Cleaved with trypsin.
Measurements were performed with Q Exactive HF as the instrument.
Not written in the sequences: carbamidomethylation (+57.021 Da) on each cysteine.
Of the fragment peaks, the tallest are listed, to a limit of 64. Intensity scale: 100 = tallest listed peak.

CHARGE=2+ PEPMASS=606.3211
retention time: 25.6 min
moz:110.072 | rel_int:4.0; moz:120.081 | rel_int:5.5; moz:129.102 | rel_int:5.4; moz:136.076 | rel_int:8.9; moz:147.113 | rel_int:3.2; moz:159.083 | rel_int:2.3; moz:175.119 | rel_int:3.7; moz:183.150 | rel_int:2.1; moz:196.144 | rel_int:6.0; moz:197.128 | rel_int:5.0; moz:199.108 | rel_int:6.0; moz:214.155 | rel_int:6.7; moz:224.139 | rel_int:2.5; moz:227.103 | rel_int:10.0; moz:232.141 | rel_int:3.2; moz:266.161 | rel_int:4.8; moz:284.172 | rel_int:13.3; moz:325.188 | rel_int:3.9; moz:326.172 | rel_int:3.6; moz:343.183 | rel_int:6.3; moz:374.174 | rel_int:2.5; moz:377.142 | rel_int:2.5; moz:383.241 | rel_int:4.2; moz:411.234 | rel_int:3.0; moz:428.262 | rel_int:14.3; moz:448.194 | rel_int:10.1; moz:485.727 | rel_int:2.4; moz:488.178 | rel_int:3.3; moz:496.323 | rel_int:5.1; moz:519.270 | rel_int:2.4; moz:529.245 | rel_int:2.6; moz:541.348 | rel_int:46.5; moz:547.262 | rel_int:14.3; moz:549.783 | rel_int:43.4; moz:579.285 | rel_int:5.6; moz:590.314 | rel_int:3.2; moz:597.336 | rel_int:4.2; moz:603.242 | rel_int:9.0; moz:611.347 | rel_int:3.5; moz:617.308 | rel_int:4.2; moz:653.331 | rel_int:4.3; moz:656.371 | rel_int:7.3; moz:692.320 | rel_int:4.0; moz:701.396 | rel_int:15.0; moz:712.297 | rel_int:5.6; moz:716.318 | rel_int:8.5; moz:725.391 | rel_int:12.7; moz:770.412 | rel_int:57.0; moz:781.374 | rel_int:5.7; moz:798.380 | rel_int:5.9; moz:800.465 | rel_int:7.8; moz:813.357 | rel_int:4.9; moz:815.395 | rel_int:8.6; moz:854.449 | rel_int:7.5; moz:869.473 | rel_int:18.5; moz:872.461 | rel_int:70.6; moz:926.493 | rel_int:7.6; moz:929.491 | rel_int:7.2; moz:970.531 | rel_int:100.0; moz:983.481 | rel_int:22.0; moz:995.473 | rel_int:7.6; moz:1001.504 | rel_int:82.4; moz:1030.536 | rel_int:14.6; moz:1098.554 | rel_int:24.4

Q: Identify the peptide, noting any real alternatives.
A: IPEFNDLVHK
ID confidence: secure

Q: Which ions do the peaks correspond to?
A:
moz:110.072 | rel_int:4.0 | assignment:H immonium; moz:120.081 | rel_int:5.5 | assignment:F immonium; moz:129.102 | rel_int:5.4 | assignment:y1-H2O; moz:136.076 | rel_int:8.9 | assignment:none; moz:147.113 | rel_int:3.2 | assignment:y1; moz:159.083 | rel_int:2.3 | assignment:none; moz:175.119 | rel_int:3.7 | assignment:none; moz:183.150 | rel_int:2.1 | assignment:a2; moz:196.144 | rel_int:6.0 | assignment:none; moz:197.128 | rel_int:5.0 | assignment:none; moz:199.108 | rel_int:6.0 | assignment:none; moz:214.155 | rel_int:6.7 | assignment:none; moz:224.139 | rel_int:2.5 | assignment:none; moz:227.103 | rel_int:10.0 | assignment:none; moz:232.141 | rel_int:3.2 | assignment:none; moz:266.161 | rel_int:4.8 | assignment:y2-H2O; moz:284.172 | rel_int:13.3 | assignment:y2; moz:325.188 | rel_int:3.9 | assignment:none; moz:326.172 | rel_int:3.6 | assignment:none; moz:343.183 | rel_int:6.3 | assignment:none; moz:374.174 | rel_int:2.5 | assignment:none; moz:377.142 | rel_int:2.5 | assignment:internal-FND; moz:383.241 | rel_int:4.2 | assignment:y3; moz:411.234 | rel_int:3.0 | assignment:none; moz:428.262 | rel_int:14.3 | assignment:none; moz:448.194 | rel_int:10.1 | assignment:none; moz:485.727 | rel_int:2.4 | assignment:none; moz:488.178 | rel_int:3.3 | assignment:none; moz:496.323 | rel_int:5.1 | assignment:y4; moz:519.270 | rel_int:2.4 | assignment:none; moz:529.245 | rel_int:2.6 | assignment:none; moz:541.348 | rel_int:46.5 | assignment:none; moz:547.262 | rel_int:14.3 | assignment:none; moz:549.783 | rel_int:43.4 | assignment:y9^2; moz:579.285 | rel_int:5.6 | assignment:none; moz:590.314 | rel_int:3.2 | assignment:none; moz:597.336 | rel_int:4.2 | assignment:none; moz:603.242 | rel_int:9.0 | assignment:internal-PEFND; moz:611.347 | rel_int:3.5 | assignment:y5; moz:617.308 | rel_int:4.2 | assignment:none; moz:653.331 | rel_int:4.3 | assignment:none; moz:656.371 | rel_int:7.3 | assignment:none; moz:692.320 | rel_int:4.0 | assignment:none; moz:701.396 | rel_int:15.0 | assignment:none; moz:712.297 | rel_int:5.6 | assignment:none; moz:716.318 | rel_int:8.5 | assignment:b6; moz:725.391 | rel_int:12.7 | assignment:y6; moz:770.412 | rel_int:57.0 | assignment:none; moz:781.374 | rel_int:5.7 | assignment:none; moz:798.380 | rel_int:5.9 | assignment:none; moz:800.465 | rel_int:7.8 | assignment:none; moz:813.357 | rel_int:4.9 | assignment:none; moz:815.395 | rel_int:8.6 | assignment:none; moz:854.449 | rel_int:7.5 | assignment:y7-H2O; moz:869.473 | rel_int:18.5 | assignment:none; moz:872.461 | rel_int:70.6 | assignment:y7; moz:926.493 | rel_int:7.6 | assignment:none; moz:929.491 | rel_int:7.2 | assignment:none; moz:970.531 | rel_int:100.0 | assignment:none; moz:983.481 | rel_int:22.0 | assignment:y8-H2O; moz:995.473 | rel_int:7.6 | assignment:none; moz:1001.504 | rel_int:82.4 | assignment:y8; moz:1030.536 | rel_int:14.6 | assignment:none; moz:1098.554 | rel_int:24.4 | assignment:y9

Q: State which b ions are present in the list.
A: b6.

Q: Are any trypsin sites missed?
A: Count: 0.

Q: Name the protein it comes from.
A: Glutamate synthase (PPAR00522_LOCUS19646, A0A7S0VFS1, Polytomella parva), residues 106 to 115 (shared; other genes: 1).

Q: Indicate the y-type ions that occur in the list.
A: y1, y2, y3, y4, y5, y6, y7, y8 and y9.